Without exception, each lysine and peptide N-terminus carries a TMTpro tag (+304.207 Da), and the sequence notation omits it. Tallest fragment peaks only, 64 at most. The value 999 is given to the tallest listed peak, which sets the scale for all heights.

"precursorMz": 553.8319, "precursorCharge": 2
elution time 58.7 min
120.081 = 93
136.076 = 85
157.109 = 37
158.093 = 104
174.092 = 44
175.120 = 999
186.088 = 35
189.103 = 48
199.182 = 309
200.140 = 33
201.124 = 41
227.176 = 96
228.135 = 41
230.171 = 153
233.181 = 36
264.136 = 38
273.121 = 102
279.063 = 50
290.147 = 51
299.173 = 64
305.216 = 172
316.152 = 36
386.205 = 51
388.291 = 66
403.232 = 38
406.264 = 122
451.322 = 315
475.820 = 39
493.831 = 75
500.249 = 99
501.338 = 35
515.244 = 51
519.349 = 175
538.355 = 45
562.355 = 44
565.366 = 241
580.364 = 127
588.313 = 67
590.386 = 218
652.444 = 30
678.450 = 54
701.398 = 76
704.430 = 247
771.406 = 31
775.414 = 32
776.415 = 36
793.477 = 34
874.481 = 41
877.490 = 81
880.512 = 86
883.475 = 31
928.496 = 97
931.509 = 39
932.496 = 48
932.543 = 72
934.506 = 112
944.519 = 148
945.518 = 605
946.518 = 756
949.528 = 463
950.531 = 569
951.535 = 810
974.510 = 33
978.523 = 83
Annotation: y1 +R 175.120, y2 +D 290.147, y3 +L 403.232, y5 +AN 588.313, y6 +L 701.398, b1 +T 406.264, b2 +L 519.349, b3 +A 590.386, b4 +N 704.430, b6 +LD 932.543, y1-H2O 157.109, y1-NH3 158.093, y2-NH3 273.121, y3-NH3 386.205, y4-NH3 500.249, b2-H2O 501.338, int(LAN) 299.173, intact tag 305.216
Putative IDs: {"TLANLDR": 0.99}
Modified residues: only the fixed ones | Formula: C41[13C]7H84N12[15N]2O15 | Monoisotopic mass: 1105.6416 Da | Error: +6.9 ppm | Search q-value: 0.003 | Protein: Protein SERAC1 (Serac1, Q3U213) | Protein positions: 362-368 | Taxon: Mus musculus | Precursor neutral mass: 1105.649 Da | Residues whose order the peaks leave open: none

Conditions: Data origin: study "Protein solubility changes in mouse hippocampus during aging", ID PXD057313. The sample derives from Mus musculus. The peptides result from digestion with trypsin. Which instrument and fragmentation? Orbitrap Exploris 480 and HCD.